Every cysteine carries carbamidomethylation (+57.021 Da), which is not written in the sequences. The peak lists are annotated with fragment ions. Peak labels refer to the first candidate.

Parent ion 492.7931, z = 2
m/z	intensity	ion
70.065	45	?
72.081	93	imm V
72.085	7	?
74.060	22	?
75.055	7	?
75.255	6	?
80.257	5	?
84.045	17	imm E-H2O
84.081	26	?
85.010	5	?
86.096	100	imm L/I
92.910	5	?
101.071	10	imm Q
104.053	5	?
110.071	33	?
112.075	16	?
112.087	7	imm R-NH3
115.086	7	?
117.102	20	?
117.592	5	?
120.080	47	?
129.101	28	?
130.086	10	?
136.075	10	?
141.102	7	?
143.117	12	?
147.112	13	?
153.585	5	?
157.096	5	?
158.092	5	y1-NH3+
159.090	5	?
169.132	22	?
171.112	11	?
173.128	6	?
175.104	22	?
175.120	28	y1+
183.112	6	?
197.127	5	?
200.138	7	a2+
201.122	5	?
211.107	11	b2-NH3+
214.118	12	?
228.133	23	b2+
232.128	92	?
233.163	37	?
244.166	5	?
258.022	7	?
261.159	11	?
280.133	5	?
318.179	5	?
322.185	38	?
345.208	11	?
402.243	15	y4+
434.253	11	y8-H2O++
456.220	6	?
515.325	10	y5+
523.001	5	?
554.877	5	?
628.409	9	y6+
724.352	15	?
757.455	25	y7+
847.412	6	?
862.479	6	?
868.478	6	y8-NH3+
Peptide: VQELIAGVR, 99%
Modified residues: none | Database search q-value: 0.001 | Species: Nitrospira moscoviensis | Precursor neutral mass: 983.572 Da

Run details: Derived from Nitrospira moscoviensis. The proteins underwent trypsin digestion. The mass spectrometer used for acquisition was Q Exactive.